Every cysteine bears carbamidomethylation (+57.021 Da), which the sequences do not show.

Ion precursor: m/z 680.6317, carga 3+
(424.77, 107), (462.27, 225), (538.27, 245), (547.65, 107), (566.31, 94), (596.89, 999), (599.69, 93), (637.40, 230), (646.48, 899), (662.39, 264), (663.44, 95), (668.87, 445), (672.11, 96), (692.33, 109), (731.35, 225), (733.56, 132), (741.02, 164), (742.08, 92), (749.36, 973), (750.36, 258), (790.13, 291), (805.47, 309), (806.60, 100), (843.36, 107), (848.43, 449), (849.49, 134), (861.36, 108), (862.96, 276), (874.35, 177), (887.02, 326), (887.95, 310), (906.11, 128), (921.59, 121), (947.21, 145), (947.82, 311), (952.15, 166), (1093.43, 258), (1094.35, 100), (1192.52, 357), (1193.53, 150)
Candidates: unknown
Observed mass: 2038.873 Da

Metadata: The sample analysed here came from Mus musculus. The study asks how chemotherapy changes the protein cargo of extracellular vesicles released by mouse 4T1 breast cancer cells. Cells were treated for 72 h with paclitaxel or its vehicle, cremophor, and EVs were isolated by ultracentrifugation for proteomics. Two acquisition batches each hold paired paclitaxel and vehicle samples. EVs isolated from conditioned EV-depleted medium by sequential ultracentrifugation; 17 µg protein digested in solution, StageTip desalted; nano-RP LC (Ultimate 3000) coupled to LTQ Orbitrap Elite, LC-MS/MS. The sample: strain: 4T1; material: extracellular vesicles; treatment: vehicle (cremophor); time: 72 h; medium: EV-depleted medium with 5% FBS. Note that the instrument was LTQ Orbitrap Elite. Fragment m/z values are accurate only to about 0.5.